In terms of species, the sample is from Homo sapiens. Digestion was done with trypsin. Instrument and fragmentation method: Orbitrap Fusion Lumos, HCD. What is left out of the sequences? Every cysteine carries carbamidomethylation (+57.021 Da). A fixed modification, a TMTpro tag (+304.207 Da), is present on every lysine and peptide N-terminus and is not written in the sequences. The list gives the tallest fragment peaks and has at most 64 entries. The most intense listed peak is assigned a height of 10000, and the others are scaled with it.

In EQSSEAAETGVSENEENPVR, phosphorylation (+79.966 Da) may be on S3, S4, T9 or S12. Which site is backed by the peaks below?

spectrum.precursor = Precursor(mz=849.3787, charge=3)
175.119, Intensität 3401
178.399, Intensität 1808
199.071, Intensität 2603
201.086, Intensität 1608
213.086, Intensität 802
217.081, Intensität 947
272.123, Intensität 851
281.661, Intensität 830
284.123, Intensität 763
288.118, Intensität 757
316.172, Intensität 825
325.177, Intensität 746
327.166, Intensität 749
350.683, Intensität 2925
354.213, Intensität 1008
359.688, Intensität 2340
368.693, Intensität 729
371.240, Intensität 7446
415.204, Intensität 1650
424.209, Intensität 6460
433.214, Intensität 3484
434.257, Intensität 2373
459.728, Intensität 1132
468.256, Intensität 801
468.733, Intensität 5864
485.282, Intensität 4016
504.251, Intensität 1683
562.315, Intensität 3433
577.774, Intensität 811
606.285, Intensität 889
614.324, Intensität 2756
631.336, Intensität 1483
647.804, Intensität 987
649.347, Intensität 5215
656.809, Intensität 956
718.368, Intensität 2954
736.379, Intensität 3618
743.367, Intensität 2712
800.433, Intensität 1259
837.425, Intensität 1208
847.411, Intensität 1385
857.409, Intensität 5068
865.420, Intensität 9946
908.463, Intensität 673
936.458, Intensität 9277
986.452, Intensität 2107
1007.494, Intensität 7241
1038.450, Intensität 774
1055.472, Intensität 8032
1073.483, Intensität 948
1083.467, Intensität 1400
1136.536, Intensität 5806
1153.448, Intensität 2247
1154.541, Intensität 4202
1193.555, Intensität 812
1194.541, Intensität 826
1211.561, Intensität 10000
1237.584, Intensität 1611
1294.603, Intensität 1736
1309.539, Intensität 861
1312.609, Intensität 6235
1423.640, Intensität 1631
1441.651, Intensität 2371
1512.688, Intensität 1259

The peptide is EQSSEAAETGVS[+79.9663]ENEENPVR, with the modification on S12. With the modification on S12 there is a fit to y9 at 1153.448, b9 at 1237.584 and b10 at 1294.603; with it on T9 there is not. Modification at S12 explains b5 at 865.420, b6 at 936.458 and b7 at 1007.494; modification at S4 does not. Compatible with b5 at 865.420, b6 at 936.458 and b7 at 1007.494: S12. Not compatible: S3.

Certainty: firm
What each peak is:
* 175.119 = y1
* 199.071 = internal-SE-H2O
* 201.086 = internal-EA
* 217.081 = internal-SE
* 272.123 = internal-EAA
* 288.118 = internal-SEA
* 354.213 = y3-NH3
* 371.240 = y3
* 434.257 = b1
* 468.256 = y4-NH3
* 485.282 = y4
* 562.315 = b2
* 577.774 = y10-H3PO4++
* 606.285 = y11-H3PO4++
* 614.324 = y5
* 631.336 = b3-H2O
* 649.347 = b3
* 656.809 = y12-H3PO4++
* 718.368 = b4-H2O
* 736.379 = b4
* 743.367 = y6
* 837.425 = a5
* 847.411 = b5-H2O
* 857.409 = y7
* 865.420 = b5
* 908.463 = a6
* 936.458 = b6
* 986.452 = y8
* 1007.494 = b7
* 1055.472 = y9-H3PO4
* 1136.536 = b8
* 1153.448 = y9
* 1154.541 = y10-H3PO4
* 1211.561 = y11-H3PO4
* 1237.584 = b9
* 1294.603 = b10
* 1309.539 = y11
* 1312.609 = y12-H3PO4
* 1441.651 = y13-H3PO4
* 1512.688 = y14-H3PO4